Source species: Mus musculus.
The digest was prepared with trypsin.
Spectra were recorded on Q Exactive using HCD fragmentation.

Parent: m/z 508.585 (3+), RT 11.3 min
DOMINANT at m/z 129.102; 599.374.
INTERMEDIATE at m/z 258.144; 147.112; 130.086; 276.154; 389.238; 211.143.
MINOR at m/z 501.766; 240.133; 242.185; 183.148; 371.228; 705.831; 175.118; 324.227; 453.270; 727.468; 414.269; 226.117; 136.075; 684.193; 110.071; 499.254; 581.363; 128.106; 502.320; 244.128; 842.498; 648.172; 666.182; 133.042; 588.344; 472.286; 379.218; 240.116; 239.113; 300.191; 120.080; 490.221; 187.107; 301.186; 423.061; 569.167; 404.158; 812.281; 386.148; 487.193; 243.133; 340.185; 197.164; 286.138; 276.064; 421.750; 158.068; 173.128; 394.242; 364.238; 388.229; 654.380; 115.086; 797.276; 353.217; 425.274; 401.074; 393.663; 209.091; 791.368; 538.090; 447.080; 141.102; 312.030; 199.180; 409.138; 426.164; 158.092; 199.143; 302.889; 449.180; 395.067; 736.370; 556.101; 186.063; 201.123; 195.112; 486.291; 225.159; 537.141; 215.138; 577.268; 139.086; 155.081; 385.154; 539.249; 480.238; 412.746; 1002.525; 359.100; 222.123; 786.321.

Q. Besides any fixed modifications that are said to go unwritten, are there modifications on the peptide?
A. Yes, it bears trioxidation on C4 and carbamidomethylation on C5.

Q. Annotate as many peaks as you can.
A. y1 at 147.112 | y2 at 276.154 | y3 at 389.238 | y4 at 502.320 | y5 at 599.374 | y5^2+ at 300.191 | y6 at 727.468 | y6^2+ at 364.238 | y7 at 842.498 | y7^2+ at 421.750 | y8 at 1002.525 | y8^2+ at 501.766 | y9^2+ at 577.268 | y11^2+ at 705.831 | b2 at 242.185 | b3 at 371.228 | b6 at 797.276 | y1-18 at 129.102 | y1-17 at 130.086 | y2-18 at 258.144 | y5-18 at 581.363 | y7-18^2+ at 412.746 | b2-17 at 225.159 | b3-18 at 353.217 | int(PLL) at 324.227 | int(C(cam)DK) at 404.158 | int(KEC(triox)) at 409.138 | int(PLLE) at 453.270 | int(EC(triox)C(cam)D) at 556.101 | int(KEC(triox)C(cam)) at 569.167 | Imm-C(cam) at 133.042

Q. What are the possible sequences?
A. LKEC(triox)C(cam)DKPLLEK
Assignment confidence: highly likely
Other candidates: none found

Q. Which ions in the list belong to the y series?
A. y1, y2, y3, y4, y5, y6, y7, y8, y9 and y11.